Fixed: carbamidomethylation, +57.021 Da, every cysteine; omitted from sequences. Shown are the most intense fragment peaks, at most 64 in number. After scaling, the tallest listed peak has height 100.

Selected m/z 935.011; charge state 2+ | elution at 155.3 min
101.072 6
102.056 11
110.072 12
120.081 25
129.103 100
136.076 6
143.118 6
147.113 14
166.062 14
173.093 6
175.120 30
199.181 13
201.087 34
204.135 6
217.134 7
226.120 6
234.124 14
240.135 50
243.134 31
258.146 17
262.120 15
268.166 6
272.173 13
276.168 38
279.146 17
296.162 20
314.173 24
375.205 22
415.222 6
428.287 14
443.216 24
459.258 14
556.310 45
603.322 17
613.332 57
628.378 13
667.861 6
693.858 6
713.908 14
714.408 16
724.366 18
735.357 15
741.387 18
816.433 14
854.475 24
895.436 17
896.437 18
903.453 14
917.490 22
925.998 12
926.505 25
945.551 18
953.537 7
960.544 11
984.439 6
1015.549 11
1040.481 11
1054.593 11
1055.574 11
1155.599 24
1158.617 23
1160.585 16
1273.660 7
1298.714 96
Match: EALEKPFTVIQGPPGTGK
Reliability: almost certain
Modifications: none | Chemical formula: C85H137N21O26 | Monoisotopic mass: 1868.0044 Da | Bonds covered: 13 of 17 | Residues the ladder does not order: E1-A2, P6-F7, P14-T16
Identified fragments: imm. Q (101.072) | a1 (102.056) | imm. F (120.081) | y1-H2O (129.103) | y1 (147.113) | a2 (173.093) | b2 (201.087) | y2 (204.135) | internal EK-H2O (240.135) | internal LE (243.134) | internal EK (258.146) | b3-H2O (296.162) | b3 (314.173) | a4 (415.222) | b4 (443.216) | y5 (459.258) | y6 (556.310) | y7 (613.332) | y14²⁺ (713.908) | y14²⁺+i (714.408) | y8-NH3 (724.366) | y8 (741.387) | y9 (854.475) | precursor-H2O²⁺ (925.998) | precursor-NH3²⁺ (926.505) | y10 (953.537) | b9 (1015.549) | y11 (1054.593) | y13 (1298.714)

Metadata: The sample was sourced from Homo sapiens. Conditions of this sample: material: cell line; strain: PEO1. Protease for the digest: trypsin. Fragmentation method: HCD.